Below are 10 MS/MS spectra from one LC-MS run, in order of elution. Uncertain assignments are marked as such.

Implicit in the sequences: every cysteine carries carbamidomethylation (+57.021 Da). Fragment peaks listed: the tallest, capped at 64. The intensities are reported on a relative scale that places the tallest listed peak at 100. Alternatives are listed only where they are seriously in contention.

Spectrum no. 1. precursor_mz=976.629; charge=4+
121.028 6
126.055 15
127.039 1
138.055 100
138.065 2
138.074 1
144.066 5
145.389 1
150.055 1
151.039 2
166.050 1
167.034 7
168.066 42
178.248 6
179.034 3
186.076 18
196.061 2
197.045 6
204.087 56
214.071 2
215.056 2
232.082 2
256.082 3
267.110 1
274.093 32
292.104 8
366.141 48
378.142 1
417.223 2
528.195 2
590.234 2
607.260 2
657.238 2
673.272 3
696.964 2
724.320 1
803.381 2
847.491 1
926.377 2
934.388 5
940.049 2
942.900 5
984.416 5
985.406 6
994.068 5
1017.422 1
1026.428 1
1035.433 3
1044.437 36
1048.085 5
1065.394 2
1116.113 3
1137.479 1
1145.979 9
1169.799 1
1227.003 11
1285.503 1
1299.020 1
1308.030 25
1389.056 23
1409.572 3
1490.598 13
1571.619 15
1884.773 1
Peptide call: unidentified
Neutral mass: 3902.487 Da

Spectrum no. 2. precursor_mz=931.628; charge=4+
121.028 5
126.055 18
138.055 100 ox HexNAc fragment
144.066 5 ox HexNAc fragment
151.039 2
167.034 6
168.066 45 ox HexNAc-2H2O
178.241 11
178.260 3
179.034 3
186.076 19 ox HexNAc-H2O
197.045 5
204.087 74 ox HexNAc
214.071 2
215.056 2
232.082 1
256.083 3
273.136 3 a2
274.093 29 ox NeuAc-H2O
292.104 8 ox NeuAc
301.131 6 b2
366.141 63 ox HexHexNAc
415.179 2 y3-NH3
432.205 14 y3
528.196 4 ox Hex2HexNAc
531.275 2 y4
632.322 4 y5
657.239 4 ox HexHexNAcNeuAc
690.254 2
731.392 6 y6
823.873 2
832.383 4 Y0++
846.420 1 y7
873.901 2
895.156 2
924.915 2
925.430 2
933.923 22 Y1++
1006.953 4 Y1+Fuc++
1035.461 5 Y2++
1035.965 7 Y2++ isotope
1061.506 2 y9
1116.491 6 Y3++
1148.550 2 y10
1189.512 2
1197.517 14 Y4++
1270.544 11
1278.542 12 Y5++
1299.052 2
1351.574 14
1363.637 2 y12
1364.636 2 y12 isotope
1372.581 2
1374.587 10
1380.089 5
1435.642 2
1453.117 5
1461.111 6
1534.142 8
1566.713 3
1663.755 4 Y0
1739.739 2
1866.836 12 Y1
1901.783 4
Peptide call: HYTN(HexNAc4Hex5Fuc1NeuAc1)SSQDVTVPCR (90%)
Chemical formula: C147H235N27O82S | Matched intensity: 77% | Neutral mass: 3722.483 Da | Order taken from the database: H1-Y2, T3-N4, S6-Q7, P12-R14

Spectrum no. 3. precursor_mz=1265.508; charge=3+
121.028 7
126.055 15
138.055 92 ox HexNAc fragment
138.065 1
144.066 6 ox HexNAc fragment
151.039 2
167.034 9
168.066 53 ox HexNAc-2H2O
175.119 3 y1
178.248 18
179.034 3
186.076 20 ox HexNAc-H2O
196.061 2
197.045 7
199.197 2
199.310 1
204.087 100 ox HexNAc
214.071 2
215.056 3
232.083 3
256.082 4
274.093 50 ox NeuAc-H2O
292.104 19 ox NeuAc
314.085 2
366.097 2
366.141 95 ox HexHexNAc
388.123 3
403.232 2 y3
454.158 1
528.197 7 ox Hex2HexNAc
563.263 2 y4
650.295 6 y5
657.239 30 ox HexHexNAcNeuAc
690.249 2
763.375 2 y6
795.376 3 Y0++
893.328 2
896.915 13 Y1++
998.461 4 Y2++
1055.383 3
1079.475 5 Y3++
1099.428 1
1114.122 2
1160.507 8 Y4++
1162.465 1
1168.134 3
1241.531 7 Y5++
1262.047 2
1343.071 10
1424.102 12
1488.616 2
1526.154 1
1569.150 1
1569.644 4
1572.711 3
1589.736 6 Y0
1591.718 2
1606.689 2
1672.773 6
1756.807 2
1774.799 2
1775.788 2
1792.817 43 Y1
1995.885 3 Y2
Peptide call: LQNNENN(HexNAc4Hex5NeuAc2)ISCVER (90%)
Chemical formula: C146H240N28O86S | Matched intensity: 79% | Neutral mass: 3793.502 Da | Order taken from the database: L1-N7, V11-E12

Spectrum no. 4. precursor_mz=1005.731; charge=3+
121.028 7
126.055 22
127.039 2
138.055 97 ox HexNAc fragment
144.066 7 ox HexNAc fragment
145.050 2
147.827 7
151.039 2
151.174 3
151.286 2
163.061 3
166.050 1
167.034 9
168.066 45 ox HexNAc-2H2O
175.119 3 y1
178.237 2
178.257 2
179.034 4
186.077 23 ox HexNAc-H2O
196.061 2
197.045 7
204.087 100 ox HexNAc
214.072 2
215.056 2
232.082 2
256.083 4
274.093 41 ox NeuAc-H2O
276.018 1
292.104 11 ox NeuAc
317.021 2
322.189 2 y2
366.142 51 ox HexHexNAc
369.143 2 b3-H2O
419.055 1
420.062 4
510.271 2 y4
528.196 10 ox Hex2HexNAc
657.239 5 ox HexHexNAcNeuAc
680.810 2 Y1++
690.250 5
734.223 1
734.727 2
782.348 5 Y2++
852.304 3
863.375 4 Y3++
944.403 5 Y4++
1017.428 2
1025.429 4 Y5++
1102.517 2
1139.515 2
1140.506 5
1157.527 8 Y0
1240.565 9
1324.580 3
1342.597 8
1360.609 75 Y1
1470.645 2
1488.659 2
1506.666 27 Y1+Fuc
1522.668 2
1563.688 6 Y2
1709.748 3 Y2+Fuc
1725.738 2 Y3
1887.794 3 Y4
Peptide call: EEQFN(HexNAc3Hex5Fuc1NeuAc1)STFR picked at isotope +1 (90%)
Chemical formula: C121H188N18O70 | Matched intensity: 79% | Neutral mass: 3014.171 Da (M+1 peak) | Order taken from the database: E1-N5, S6-T7

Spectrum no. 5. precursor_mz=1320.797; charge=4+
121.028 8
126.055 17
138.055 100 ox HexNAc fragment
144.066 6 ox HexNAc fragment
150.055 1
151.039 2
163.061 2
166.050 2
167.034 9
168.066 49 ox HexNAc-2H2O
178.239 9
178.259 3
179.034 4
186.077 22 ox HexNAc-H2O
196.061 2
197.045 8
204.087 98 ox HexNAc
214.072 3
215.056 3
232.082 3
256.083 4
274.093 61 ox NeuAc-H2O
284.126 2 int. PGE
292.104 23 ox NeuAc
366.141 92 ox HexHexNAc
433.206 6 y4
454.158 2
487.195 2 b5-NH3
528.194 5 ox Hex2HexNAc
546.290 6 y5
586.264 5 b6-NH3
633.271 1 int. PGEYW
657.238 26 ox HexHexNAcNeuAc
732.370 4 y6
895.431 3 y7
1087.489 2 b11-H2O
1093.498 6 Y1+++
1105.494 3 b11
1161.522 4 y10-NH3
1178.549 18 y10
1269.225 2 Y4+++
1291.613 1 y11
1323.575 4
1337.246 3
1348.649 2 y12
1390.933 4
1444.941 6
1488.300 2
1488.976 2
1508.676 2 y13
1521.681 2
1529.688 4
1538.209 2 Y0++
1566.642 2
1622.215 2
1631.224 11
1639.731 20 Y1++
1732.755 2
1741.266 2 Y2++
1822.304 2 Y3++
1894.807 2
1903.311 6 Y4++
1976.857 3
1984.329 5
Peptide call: QGFGNVATNTDGKN(HexNAc4Hex5NeuAc2)YCGLPGEYWLGNDK (90%)
Chemical formula: C218H331N43O106S | Matched intensity: 81% | Neutral mass: 5279.159 Da | Order taken from the database: Q1-D11, G12-Y15, P19-E21, G25-K28

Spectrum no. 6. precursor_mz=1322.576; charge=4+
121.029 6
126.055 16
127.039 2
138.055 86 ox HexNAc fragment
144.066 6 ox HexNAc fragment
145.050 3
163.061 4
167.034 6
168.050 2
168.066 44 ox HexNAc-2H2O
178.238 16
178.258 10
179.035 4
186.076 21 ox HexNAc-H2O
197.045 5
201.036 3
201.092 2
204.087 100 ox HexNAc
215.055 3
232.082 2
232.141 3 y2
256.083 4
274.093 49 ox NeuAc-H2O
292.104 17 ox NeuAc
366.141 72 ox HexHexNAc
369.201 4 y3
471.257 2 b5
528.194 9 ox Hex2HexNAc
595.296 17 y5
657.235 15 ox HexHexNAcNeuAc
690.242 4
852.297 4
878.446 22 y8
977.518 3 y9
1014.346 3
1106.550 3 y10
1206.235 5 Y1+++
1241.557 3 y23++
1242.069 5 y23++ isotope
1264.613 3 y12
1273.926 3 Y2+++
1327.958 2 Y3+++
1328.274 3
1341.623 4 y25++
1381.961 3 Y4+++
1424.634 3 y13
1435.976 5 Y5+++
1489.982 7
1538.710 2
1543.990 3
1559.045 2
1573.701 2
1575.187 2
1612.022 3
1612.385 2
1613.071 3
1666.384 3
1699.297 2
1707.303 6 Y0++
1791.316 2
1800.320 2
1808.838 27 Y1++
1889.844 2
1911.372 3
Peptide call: SLGNVN(HexNAc3Hex6NeuAc1)FTVSAEALESQELCGTEVPSVPEHGR picked at isotope +1 (90%)
Chemical formula: C215H345N45O106S | Matched intensity: 79% | Neutral mass: 5286.275 Da (M+1 peak) | Order taken from the database: S1-V5, N6-F7, T8-V9, S10-L19, G21-T22, P25-V27, P28-E29, G31-R32

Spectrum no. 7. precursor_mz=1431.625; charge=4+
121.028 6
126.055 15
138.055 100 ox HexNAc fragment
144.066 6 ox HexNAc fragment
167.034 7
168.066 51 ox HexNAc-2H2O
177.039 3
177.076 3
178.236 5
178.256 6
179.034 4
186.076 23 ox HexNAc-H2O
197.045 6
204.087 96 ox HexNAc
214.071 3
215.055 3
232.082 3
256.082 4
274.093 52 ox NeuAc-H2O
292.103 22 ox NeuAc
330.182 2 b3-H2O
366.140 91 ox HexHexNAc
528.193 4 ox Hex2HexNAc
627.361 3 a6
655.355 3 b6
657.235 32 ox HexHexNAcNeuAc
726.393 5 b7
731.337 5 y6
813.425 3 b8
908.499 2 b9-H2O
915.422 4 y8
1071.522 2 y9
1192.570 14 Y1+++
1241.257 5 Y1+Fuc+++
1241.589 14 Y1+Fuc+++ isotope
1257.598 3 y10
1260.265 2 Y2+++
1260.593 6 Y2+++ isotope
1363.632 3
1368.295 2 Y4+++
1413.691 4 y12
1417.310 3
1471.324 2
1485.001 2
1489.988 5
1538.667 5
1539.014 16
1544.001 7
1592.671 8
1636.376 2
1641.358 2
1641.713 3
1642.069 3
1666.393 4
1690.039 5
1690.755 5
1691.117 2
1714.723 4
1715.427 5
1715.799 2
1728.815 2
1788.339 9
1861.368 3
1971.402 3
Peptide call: FSLLGHASISCTVEN(HexNAc4Hex5Fuc1NeuAc2)ETIGVWRPSPPTCEK (90%)
Chemical formula: C237H376N46O112S2 | Matched intensity: 76% | Neutral mass: 5722.471 Da | Order taken from the database: F1-H6, I9-I18, G19-V20, P23-S24, P25-K30

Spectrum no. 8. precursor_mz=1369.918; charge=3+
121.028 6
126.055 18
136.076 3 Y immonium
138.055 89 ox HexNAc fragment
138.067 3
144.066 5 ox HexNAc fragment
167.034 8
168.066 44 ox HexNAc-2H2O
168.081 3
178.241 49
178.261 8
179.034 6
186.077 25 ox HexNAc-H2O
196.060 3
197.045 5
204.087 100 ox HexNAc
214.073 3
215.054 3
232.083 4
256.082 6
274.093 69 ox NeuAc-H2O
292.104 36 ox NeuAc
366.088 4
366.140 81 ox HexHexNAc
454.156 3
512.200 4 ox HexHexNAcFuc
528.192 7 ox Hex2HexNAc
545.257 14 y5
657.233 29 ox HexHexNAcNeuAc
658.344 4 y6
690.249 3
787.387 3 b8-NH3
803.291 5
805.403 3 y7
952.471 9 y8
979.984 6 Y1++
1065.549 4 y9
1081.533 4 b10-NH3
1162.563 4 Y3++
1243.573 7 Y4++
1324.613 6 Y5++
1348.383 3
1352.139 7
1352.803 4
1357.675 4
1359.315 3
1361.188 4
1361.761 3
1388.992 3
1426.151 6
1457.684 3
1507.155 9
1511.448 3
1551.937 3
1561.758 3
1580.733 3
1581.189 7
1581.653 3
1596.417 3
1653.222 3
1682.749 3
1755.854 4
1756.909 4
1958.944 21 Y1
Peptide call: YLGN(HexNAc4Hex5Fuc1NeuAc2)ATAIFFLPDEGK picked at isotope +1 (90%)
Chemical formula: C173H268N24O89 | Matched intensity: 72% | Neutral mass: 4106.732 Da (M+1 peak) | Order taken from the database: Y1-A7, P12-K16

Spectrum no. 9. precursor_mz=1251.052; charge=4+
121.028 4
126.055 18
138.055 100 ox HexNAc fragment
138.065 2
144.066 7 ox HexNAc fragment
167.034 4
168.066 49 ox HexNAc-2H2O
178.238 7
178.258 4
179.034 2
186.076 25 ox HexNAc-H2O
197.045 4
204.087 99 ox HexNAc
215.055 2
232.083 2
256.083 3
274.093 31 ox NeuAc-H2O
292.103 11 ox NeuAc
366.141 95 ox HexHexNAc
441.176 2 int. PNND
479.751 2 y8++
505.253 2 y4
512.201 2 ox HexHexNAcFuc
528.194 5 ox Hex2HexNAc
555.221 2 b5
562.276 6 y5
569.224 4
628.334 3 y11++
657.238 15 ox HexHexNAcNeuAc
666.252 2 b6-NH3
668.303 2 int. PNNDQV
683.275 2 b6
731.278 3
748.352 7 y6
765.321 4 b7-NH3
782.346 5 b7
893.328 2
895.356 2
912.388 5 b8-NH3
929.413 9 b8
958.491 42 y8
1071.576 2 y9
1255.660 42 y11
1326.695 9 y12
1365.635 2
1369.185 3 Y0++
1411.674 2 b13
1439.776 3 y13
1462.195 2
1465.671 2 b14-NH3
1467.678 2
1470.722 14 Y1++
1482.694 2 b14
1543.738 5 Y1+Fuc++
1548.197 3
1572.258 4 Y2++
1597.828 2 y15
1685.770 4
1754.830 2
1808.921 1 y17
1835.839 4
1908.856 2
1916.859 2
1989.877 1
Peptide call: NPNNDQVFPN(HexNAc5Hex5Fuc1NeuAc1)GTLAPSIPIWGGSWR picked at isotope +1 (90%)
Chemical formula: C211H323N41O98 | Matched intensity: 88% | Neutral mass: 5000.179 Da (M+1 peak) | Order taken from the database: N1-D5, P9-N10, G11-T12, P15-S16, P18-I19, G22-R25

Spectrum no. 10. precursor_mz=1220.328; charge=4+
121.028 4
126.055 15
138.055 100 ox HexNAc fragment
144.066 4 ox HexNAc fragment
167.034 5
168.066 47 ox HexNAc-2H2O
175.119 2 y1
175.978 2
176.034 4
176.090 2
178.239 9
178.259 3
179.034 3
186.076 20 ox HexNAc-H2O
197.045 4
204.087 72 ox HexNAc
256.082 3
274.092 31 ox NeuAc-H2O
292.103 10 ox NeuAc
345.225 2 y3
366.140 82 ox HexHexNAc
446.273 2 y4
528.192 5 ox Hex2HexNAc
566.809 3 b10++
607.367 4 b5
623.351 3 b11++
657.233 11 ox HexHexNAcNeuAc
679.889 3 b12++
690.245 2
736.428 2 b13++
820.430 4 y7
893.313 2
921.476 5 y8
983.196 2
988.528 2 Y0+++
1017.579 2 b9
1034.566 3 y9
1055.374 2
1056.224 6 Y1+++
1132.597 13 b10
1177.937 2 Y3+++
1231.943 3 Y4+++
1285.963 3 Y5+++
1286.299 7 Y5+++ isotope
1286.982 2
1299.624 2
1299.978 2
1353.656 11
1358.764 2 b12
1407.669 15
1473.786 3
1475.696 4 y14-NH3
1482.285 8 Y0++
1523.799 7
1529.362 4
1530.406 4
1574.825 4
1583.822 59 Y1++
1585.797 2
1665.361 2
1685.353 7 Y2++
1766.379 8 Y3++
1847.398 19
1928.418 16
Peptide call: LSLHRPALEDLLLGSEAN(HexNAc4Hex5NeuAc1)LTCTLTGLR picked at isotope +1 (90%)
Chemical formula: C201H338N42O94S | Matched intensity: 78% | Neutral mass: 4877.283 Da (M+1 peak) | Order taken from the database: L1-R5, P6-E9, G14-N18, C21-L23, G25-L26

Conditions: Sample species: Homo sapiens. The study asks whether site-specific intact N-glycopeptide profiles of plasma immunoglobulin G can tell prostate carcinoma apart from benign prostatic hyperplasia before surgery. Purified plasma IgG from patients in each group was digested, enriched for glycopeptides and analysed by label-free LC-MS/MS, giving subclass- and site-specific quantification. Sample conditions: material: blood plasma, purified IgG; clinical group: prostate carcinoma; extract: HILIC N-glycopeptide enrichment. Proteolysis was carried out with trypsin. Precursors were fragmented using HCD; instrument: Orbitrap Fusion Lumos.